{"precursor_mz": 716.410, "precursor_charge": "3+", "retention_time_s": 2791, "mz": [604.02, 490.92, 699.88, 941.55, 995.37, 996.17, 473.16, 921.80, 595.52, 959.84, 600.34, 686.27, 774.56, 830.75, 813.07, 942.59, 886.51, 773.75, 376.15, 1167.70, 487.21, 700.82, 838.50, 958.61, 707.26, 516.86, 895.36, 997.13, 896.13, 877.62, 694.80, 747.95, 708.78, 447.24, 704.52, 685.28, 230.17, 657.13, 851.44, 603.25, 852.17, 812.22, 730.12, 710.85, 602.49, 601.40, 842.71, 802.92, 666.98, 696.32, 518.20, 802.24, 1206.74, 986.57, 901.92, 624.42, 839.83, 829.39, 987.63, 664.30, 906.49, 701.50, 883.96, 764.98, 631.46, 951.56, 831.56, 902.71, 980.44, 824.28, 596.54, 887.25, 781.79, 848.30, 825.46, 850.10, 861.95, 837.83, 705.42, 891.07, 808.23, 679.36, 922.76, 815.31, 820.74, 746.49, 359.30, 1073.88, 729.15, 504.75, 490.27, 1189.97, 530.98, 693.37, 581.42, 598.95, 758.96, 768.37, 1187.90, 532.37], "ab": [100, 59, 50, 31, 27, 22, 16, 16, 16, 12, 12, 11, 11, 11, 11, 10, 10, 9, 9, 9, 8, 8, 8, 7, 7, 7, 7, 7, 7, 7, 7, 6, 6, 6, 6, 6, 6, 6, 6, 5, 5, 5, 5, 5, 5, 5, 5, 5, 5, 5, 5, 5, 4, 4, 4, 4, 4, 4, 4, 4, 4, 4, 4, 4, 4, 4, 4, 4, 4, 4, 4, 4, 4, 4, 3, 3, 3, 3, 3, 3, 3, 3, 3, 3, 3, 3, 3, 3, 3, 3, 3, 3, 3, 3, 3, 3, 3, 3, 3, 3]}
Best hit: not identified

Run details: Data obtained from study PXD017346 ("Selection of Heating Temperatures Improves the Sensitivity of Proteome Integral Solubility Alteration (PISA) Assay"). Species: Homo sapiens. Sample details: material: cell line lysate. The proteins were cleaved with trypsin. Instrument: Orbitrap Fusion; fragmentation: CID. Fragment tolerance: 0.5 m/z.